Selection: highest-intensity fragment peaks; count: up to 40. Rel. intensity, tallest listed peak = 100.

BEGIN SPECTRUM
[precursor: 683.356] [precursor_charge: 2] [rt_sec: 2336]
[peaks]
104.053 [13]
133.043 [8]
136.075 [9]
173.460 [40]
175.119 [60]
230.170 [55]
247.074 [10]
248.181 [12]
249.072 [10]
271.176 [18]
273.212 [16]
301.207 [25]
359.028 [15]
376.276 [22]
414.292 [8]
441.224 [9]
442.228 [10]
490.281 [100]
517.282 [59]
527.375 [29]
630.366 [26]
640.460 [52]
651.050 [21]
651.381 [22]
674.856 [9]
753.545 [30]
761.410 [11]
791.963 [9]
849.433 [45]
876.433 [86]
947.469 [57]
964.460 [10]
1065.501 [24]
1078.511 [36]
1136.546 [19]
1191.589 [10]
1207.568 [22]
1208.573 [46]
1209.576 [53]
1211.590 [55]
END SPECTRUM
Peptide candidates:
  [TMT6plex]-ATDIMDAMLR, probability 0.99
Modified residues: a TMT 6/10/11-plex tag on the N-terminus
Elemental formula: C54[13C]4H101N14[15N]O18S2
Calculated mass: 1364.6995 Da
Intensity explained: 56%
Backbone bonds with an ion: 9 of 9
Protein match: A-kinase anchor protein 3 (AKAP3, O75969)
Residues: 370-379
Taxon: Homo sapiens
Matched peaks: {"immonium M": 104.053, "y1": 175.119, "tag ion": 230.170, "int(MD)": 247.074, "y2-NH3": 271.176, "a1": 273.212, "b1": 301.207, "y4": 490.281, "b3": 517.282, "b4": 630.366, "b5": 761.410, "y7": 849.433, "b6": 876.433, "b7": 947.469, "y8": 964.460, "y9": 1065.501, "b8": 1078.511, "b9": 1191.589}

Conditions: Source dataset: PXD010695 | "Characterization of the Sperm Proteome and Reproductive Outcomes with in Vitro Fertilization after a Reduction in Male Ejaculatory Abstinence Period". Organism: Homo sapiens. The sample: material: sperm from semen; clinical group: normal. Protein digestion was performed with trypsin. Fragment spectra were generated by HCD and measured on Orbitrap Fusion.